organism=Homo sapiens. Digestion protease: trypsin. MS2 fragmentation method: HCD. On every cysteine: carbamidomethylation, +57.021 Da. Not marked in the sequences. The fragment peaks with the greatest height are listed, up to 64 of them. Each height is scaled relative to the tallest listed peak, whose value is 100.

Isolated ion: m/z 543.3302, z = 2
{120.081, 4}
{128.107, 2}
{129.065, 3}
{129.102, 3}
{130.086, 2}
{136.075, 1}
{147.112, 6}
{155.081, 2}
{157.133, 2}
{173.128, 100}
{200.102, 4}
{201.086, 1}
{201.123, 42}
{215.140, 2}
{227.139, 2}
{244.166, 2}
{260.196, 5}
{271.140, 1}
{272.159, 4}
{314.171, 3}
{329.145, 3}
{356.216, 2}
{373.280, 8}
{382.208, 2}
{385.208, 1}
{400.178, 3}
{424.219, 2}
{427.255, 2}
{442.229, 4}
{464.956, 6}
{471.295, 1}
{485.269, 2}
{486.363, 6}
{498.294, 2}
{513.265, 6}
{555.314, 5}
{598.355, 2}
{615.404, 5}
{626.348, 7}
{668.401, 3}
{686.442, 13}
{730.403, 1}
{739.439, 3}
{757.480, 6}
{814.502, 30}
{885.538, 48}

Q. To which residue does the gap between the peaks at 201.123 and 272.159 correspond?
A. The gap equals 71.036 and corresponds to alanine (A), which has a residue mass of 71.037.

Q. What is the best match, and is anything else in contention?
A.
- SLAGAAQ(+0.98)ILLK [99%]

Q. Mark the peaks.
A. 129.065 -> int. AG; 129.102 -> y1-H2O; 130.086 -> y1-NH3; 147.112 -> y1; 173.128 -> a2; 200.102 -> int. AGA; 201.086 -> int. AQ(+0.98); 201.123 -> b2; 244.166 -> a3; 260.196 -> y2; 271.140 -> int. AGAA; 272.159 -> b3; 314.171 -> int. AQ(+0.98)I; 329.145 -> int. GAAQ(+0.98); 356.216 -> int. Q(+0.98)IL; 373.280 -> y3; 382.208 -> b5-H2O; 385.208 -> int. AAQ(+0.98)I; 427.255 -> int. AQ(+0.98)IL; 486.363 -> y4; 615.404 -> y5; 686.442 -> y6; 757.480 -> y7; 814.502 -> y8; 885.538 -> y9

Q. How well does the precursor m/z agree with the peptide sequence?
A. -3.1 ppm, based on a calculated m/z of 543.3319.

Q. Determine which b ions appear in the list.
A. b2 and b3.

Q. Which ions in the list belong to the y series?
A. y1, y2, y3, y4, y5, y6, y7, y8 and y9.